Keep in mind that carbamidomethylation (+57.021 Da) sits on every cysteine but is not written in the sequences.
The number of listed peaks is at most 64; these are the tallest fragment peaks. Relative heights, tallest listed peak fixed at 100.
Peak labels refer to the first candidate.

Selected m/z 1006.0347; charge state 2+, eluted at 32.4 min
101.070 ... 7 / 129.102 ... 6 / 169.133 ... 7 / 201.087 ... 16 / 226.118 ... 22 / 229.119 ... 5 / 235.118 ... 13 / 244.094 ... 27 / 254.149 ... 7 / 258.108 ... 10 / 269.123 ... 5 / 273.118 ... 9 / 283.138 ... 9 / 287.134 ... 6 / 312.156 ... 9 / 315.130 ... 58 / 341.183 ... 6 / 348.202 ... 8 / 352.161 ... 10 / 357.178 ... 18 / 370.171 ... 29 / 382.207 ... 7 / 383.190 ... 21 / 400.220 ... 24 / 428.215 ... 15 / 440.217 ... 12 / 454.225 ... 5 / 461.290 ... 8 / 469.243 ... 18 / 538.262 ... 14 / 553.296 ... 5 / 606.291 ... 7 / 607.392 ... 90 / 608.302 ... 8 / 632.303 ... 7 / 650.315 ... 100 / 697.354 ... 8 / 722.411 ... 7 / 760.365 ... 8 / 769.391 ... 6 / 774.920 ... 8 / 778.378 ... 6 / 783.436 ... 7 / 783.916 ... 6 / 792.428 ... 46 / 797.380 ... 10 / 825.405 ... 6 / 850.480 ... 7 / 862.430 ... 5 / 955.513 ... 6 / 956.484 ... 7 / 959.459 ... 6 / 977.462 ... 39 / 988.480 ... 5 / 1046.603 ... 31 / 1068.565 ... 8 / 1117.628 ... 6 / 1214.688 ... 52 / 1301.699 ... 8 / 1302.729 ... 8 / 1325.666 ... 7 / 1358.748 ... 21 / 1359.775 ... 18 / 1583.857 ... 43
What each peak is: y5 607.392, y6 +D 722.411, y7 +Q 850.480, y9 +PV 1046.603, y10 +A 1117.628, y11 +P 1214.688, y13 +GS 1358.748, y15 +PQ 1583.857, y15^2 792.428, b3 +GGE 244.094, b4 +A 315.130, b5 +L 428.215, b9 797.380, y1-18 129.102, y15-18^2 783.436, y15-17^2 783.916, a4 287.134, a5 400.220, int. EA 201.087, int. PQ 226.118, int. PH 235.118, int. GEA 258.108, int. QGS 273.118, int. PQG 283.138, int. PHL 348.202, int. PQGS 370.171, int. PVQD 440.217, int. PHLI 461.290, int. PQGSPA 538.262, int. PAPVQD 608.302, imm(Q) 101.070
Shortlist:
1. GGEALPQGSPAPVQDPHLIK, 99%
Theoretical neutral mass: 2010.0534 Da | Mass error: +0.7 ppm | Residues the ladder does not order: G1-E3, P6-Q7, G8-S9, P12-V13, P16-K20

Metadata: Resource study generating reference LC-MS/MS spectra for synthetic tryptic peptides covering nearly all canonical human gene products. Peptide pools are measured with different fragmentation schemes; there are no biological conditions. Recorded for this sample: run type: standard. Fragmentation | HCD. The peptides are synthetic standards.